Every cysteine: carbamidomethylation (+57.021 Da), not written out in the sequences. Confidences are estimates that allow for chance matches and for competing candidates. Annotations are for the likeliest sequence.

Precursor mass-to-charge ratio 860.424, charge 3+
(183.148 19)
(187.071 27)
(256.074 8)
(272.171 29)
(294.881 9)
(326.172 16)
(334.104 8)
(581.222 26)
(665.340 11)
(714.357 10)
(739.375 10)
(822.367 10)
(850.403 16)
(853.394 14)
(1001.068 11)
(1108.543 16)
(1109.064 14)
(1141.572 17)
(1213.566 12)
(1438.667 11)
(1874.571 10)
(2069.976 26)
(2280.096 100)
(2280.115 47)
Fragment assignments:
mz,ion
853.394,y7
2069.976,y19
2280.115,y21 +PL
187.071,b2 +DA
326.172,int PLD
Top candidate: DALPLDVVVHSHDTAGVASM[+15.9949]CQLK
Certainty: weak
Alternative assignments: none

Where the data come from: The sample originates from Pseudomonas aeruginosa BWHPSA046. Lysate (1 mg/mL) incubated with CyC32yne 200 µM or DMSO overnight; click reaction with desthiobiotin-PEG3-azide; acetone precipitation; streptavidin enrichment; in-gel trypsin digestion; nanoLC-MS/MS on Q Exactive Plus (HCD). The protease used was trypsin. The peptides were measured on Q Exactive Plus. These are deconvoluted peaks, so an ion of higher charge, the precursor included, can appear at its 1+ m/z.